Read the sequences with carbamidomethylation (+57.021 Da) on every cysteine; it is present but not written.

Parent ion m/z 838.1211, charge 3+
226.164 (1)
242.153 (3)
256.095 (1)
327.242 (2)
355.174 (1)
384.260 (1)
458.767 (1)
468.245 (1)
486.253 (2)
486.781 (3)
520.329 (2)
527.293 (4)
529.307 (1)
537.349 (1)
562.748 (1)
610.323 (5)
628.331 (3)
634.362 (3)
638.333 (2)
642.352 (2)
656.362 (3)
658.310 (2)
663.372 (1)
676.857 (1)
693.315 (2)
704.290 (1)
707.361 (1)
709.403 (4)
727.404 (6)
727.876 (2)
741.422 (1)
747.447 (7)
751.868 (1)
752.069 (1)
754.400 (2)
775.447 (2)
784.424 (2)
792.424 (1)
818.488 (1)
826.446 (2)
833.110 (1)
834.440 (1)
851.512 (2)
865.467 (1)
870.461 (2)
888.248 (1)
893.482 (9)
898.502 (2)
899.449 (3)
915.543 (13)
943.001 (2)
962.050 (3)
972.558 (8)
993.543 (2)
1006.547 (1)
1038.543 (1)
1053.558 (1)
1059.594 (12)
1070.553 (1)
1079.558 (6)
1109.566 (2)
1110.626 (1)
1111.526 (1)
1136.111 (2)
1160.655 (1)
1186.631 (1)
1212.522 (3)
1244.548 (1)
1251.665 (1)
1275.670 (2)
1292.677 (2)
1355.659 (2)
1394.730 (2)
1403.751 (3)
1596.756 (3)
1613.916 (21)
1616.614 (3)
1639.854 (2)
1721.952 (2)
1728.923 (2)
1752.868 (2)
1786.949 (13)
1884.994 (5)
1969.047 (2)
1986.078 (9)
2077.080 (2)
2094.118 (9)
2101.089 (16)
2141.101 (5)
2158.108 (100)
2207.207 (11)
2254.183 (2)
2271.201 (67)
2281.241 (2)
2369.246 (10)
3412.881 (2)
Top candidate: AAVIGDTVGDPLKDTSGPALNILM[Oxidation]K
Match probability: 0.99
Modified residues: oxidation on M24
Elemental formula: C109H186N28O37S
Monoisotopic mass: 2511.3254 Da
Precursor mass error: +6.4 ppm
Intensity explained: 76%
Order not shown by the fragments: A1-V3, P11-L12, N21-I22, L23-K25
Assignments: b3 = 242.153, y9^2+ = 486.781, b7-H2O = 610.323, b7 = 628.331, y5 = 634.362, y12^2+ = 638.333, int(PLKDTS) = 642.352, b14^2+ = 676.857, b8 = 727.404, y6 = 747.447, b9 = 784.424, y7 = 818.488, y17^2+ = 893.482, y8-NH3 = 898.502, b10 = 899.449, y8 = 915.543, y18^2+ = 943.001, y9 = 972.558, y19^2+ = 993.543, b22^2+ = 1053.558, y10 = 1059.594, y21-H2O^2+ = 1070.553, y21^2+ = 1079.558, b12 = 1109.566, y22^2+ = 1136.111, y11 = 1160.655, y12 = 1275.670, y13 = 1403.751, y15 = 1613.916, y17-CH4SO = 1721.952, y16 = 1728.923, y18 = 1884.994, y19-NH3 = 1969.047, y19 = 1986.078, y21-CH4SO = 2094.118, y20 = 2101.089, y21-NH3 = 2141.101, y21 = 2158.108, y22-CH4SO = 2207.207, y22-NH3 = 2254.183, y22 = 2271.201

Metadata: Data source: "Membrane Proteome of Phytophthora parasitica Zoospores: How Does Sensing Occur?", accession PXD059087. Sample species: Phytophthora nicotianae. Recorded for this sample: material: zoospore flagella membrane fraction; time: zoospore stage; medium: V8 liquid medium, then 2% water agar for 7 days, zoospores released in water; extract: membrane-enriched (Mem-PER), SDS-PAGE gel band in-gel tryptic digest. Digestion: trypsin. The mass spectrometer was timsTOF Pro.